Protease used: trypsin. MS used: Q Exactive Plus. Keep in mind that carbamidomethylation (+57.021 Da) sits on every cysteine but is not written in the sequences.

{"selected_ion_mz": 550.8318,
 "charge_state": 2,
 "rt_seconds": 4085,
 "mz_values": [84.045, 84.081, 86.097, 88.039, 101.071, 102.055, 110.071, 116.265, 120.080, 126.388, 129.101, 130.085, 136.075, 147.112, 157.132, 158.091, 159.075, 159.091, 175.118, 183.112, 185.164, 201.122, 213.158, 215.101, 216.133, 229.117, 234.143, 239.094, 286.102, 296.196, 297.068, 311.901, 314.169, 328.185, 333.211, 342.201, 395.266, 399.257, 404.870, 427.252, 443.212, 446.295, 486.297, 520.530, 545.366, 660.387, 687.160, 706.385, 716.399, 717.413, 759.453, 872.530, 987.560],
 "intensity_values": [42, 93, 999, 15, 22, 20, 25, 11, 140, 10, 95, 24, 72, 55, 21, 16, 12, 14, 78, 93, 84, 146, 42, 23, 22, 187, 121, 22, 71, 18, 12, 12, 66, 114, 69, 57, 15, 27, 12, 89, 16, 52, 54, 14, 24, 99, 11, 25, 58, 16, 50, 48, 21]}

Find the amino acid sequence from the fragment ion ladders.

The precursor, m/z 550.8318 with charge state 2+, has neutral mass 1099.649 Da.

y ions: C-terminus first, starting mass water plus a proton (19.018):
y1 147.112: +128.094 = K
y2 234.143: +87.031 = S
y3 333.211: +99.068 = V
y4 446.295: +113.084 = L/I
y5 545.366: +99.071 = V
y6 660.387: +115.021 = D
y7 759.453: +99.066 = V
y8 872.530: +113.077 = L/I
y9 987.560: +115.030 = D
What remains between the final y ion and the whole peptide (MH+)? 113.10 = L/I

b series read N-terminus first; origin at a proton (1.007):
b2 229.117: +228.110 = a gap that fits D + L/I, or E + V, or M + P (order open)
b3 342.201: +113.084 = L/I

For the matched peptide, LDLVDVLVSK, the calculated mass is 1099.649 Da. The masses do not tell L from I, so that choice is not read from the ladders.

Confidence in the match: 0.99
Assignments: K-NH3 immonium at 84.081; L/I immonium at 86.097; D immonium at 88.039; y1-H2O at 129.101; y1-NH3 at 130.085; y1 at 147.112; internal LV-CO at 185.164; a2 at 201.122; internal LV at 213.158; internal VD at 215.101; y2-H2O at 216.133; b2 at 229.117; y2 at 234.143; internal VDV at 314.169; internal DLV at 328.185; y3 at 333.211; b3 at 342.201; internal VLVS at 399.257; internal LVDV at 427.252; internal DLVD at 443.212; y4 at 446.295; y5 at 545.366; y6 at 660.387; y7 at 759.453; y8 at 872.530; y9 at 987.560